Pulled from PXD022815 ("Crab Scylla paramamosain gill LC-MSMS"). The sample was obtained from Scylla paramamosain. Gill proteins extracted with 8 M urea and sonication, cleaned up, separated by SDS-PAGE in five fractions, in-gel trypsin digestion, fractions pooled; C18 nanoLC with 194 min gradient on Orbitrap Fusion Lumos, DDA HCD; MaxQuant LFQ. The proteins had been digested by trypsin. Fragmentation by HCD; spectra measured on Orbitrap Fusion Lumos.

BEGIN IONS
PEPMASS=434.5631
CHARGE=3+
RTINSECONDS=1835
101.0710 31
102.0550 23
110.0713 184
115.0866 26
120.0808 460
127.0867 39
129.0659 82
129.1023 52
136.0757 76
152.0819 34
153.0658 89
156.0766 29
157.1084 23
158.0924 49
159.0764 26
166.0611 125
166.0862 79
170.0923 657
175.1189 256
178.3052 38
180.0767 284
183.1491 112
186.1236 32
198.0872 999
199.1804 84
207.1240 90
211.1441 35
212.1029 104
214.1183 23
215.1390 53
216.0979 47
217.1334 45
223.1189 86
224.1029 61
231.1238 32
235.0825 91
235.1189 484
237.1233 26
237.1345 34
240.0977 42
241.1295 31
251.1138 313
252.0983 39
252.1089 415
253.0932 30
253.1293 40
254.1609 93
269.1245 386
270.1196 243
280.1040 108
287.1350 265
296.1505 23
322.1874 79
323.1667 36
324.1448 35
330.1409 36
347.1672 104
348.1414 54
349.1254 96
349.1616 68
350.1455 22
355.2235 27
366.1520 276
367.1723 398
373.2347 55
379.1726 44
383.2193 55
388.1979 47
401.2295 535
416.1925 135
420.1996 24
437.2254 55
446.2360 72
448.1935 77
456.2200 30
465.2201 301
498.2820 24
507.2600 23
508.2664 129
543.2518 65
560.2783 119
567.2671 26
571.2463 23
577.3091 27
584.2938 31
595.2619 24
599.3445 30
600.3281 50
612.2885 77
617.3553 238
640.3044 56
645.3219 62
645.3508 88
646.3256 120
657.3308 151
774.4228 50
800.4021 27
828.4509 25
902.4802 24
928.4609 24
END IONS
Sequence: RPFPFPNVGDR (0.99)
Modifications: none; Calculated monoisotopic mass: 1300.6677 Da; Precursor mass error: -0.1 ppm; Matched intensity: 23%; Backbone bonds with an ion: 8 of 10; From protein: Collagen IV NC1 domain-containing protein (O3P69_006572, A0AAW0U336); Location: 172-182; Organism: Scylla paramamosain; Neutral mass: 1300.667 Da
Interpreted peaks:
mz,ion
120.08,immonium F
157.11,y1-H2O
158.09,y1-NH3
175.12,y1
237.13,b2-NH3
241.13,b4-NH3++
254.16,b2
330.14,y3-NH3
347.17,y3
373.23,a3
383.22,b3-H2O
401.23,b3
446.24,y4
498.28,b4
543.25,y5-NH3
560.28,y5
617.36,a5
640.30,y6-NH3
645.35,b5
657.33,y6